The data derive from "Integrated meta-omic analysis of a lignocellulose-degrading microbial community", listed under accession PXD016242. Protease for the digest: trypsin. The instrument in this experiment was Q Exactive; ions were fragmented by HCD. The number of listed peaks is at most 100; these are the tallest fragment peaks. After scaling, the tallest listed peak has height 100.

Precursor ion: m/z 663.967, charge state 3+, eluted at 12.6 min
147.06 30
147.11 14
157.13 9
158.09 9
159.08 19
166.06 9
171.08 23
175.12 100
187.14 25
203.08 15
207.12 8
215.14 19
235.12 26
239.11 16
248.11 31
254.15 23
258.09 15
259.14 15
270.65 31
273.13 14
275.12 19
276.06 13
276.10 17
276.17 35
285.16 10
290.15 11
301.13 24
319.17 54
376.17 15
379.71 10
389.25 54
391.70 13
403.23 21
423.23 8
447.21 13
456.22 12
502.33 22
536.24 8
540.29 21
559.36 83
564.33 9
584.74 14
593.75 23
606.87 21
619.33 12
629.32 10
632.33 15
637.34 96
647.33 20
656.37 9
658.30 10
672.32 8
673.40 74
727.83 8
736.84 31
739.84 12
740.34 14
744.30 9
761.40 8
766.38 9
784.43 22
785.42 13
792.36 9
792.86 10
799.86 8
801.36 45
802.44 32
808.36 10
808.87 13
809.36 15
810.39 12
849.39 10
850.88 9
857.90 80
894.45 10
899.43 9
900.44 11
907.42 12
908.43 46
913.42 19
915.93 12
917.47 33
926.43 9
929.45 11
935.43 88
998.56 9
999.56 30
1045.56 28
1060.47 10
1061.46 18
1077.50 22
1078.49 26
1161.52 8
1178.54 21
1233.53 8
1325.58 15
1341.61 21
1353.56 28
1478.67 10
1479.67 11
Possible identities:
* C[Propionamide]TIEEREEYEPHIDR | probable
Calculated monoisotopic mass: 1988.8898 Da
Bonds covered: 12 of 14
From protein: CobW/HypB/UreG nucleotide-binding domain-containing protein (COPRO5265_1089, B5Y9F3)
Taxon: Coprothermobacter proteolyticus
Observed mass: 1988.879 Da
Annotation:
175.12	y1
290.15	y2
403.23	y3
540.29	y4
270.65	y4++
637.34	y5
319.17	y5++
766.38	y6
929.45	y7
672.32	y10++
736.84	y11++
801.36	y12++
857.90	y13++
908.43	y14++
276.10	b2
1061.46	b8
1353.56	b10
850.88	b13++
158.09	y1-NH3
619.33	y5-H2O
456.22	y7-H2O++
727.83	y11-H2O++
792.36	y12-H2O++
849.39	y13-NH3++
899.43	y14-H2O++
258.09	b2-H2O
147.06	a1
248.11	a2
658.30	p-NH3+++
792.86	y12-H2O++ 13C